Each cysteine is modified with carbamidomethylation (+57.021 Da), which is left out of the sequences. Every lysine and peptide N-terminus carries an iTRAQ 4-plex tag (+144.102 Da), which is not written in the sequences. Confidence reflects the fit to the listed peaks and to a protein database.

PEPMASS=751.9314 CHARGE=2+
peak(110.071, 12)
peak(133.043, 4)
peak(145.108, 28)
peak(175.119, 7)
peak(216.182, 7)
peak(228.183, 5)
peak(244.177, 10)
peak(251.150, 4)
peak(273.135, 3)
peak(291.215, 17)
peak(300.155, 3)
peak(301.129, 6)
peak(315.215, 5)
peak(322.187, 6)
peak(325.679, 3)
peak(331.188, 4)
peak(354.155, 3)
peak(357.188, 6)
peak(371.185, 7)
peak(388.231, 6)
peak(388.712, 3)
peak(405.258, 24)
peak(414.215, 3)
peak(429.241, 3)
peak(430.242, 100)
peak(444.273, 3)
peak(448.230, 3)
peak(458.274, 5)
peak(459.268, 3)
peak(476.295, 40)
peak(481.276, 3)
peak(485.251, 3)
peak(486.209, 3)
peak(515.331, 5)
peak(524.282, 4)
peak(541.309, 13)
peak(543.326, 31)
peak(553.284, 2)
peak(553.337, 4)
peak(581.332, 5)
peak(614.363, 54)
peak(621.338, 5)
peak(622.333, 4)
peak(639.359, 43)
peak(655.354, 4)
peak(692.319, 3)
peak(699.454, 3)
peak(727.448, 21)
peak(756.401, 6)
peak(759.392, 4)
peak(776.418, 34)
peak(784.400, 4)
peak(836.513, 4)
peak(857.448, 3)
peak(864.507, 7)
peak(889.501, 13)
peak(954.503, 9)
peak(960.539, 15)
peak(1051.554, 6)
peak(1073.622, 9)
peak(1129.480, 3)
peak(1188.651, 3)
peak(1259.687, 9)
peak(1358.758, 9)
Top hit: VADIALHYANK
Assignment confidence: confident
Mass error: -0.9 ppm | Backbone bonds with an ion: 10 of 10 | Precursor neutral mass: 1501.848 Da
Ion assignments: 430.242 (b3), 614.363 (b5), 639.359 (y4), 476.295 (y3), 776.418 (y5), 543.326 (b4), 145.108 (tag ion), 405.258 (y2), 727.448 (b6), 291.215 (y1), 960.539 (y7), 889.501 (y6), 110.071 (imm. H), 244.177 (b1), 1259.687 (y10), 1073.622 (y8), 216.182 (a1), 864.507 (b7), 301.129 (HY internal), 322.187 (ALH internal), 388.231 (y2-NH3), 315.215 (b2), 621.338 (y10-H2O++), 515.331 (a4), 251.150 (LH internal), 622.333 (y4-NH3), 759.392 (y5-NH3), 836.513 (a7), 1188.651 (y9), 485.251 (ALHY internal), 273.135 (HY-CO internal), 300.155 (ADI internal), 388.712 (y5++), 459.268 (y3-NH3), 414.215 (LHY internal), 486.209 (HYAN internal), 699.454 (a6)

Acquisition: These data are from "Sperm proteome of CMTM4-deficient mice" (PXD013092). Species: Mus musculus. Proteolysis: trypsin. Instrument for these spectra: Q Exactive.